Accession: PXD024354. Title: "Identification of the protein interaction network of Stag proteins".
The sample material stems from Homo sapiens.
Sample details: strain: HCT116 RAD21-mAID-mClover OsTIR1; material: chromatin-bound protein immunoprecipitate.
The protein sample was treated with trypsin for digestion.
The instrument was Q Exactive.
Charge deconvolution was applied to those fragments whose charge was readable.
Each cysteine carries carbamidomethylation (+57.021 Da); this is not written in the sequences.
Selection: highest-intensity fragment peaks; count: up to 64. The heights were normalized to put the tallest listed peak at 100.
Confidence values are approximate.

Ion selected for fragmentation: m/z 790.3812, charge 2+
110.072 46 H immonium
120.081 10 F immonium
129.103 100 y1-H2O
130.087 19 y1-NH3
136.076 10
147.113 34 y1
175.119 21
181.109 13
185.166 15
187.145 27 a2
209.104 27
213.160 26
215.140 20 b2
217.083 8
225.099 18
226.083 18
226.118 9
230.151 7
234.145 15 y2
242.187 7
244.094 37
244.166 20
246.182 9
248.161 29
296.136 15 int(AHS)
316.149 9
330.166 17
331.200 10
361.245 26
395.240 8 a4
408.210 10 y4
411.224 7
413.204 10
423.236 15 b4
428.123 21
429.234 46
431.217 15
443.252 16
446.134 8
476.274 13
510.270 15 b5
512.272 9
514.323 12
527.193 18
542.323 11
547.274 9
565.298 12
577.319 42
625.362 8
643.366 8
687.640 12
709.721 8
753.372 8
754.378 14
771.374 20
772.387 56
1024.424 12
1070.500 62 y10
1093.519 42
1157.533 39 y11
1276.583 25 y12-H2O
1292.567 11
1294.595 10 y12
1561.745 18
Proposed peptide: TIAHSPTSFTESSSK 99%
Calculated mass: 1578.7526 Da | Precursor error: -3.0 ppm | Backbone bonds with an ion: 7 of 14 | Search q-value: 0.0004 | Taxon: Homo sapiens | Measured neutral mass: 1578.748 Da | Residues the ladder does not order: T1-I2, P6-E11